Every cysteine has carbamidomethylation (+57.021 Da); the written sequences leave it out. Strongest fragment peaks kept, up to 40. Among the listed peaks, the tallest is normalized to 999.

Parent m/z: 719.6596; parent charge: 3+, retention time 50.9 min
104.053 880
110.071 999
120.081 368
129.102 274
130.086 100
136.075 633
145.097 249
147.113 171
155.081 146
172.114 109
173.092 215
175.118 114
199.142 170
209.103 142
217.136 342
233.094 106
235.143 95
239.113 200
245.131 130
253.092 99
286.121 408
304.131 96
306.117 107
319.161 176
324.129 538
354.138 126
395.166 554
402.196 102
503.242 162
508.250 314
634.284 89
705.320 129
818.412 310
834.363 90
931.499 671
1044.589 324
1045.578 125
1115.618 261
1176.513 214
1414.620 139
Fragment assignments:
- y1 +K, 147.113
- y3 +GD, 319.161
- b2 +AT, 173.092
- b3 +M, 304.131
- y1-H2O, 129.102
- y1-NH3, 130.086
- y6-CH4SO, 634.284
- y7-CH4SO, 705.320
- y8-CH4SO, 834.363
- y11-CH4SO, 1176.513
- y13-CH4SO, 1414.620
- b2-H2O, 155.081
- b3-H2O, 286.121
- a2, 145.097
- int(THD), 354.138
- Imm-M, 104.053
- Imm-H, 110.071
- Imm-Y, 136.075
Best candidate: ATMIYVTHDQVEAM(ox)TMGDK, speculative, 35%; ATMIYVTHDQVEAMTM(ox)GDK, speculative, 25%
Too few site-determining ions to place the modification firmly.
Probably co-isolated: DAHAIIVPGGFGER/2 at m/z 719.87, with y1 175.118, b3 324.129, b4 395.166, b5 508.250, y8 818.412, b10 931.499, y10 1044.589, y11 1115.618

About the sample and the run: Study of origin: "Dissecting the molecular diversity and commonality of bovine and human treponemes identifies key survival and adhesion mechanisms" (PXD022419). Proteins were subjected to digestion with trypsin. Mass spectrometer used: Q Exactive.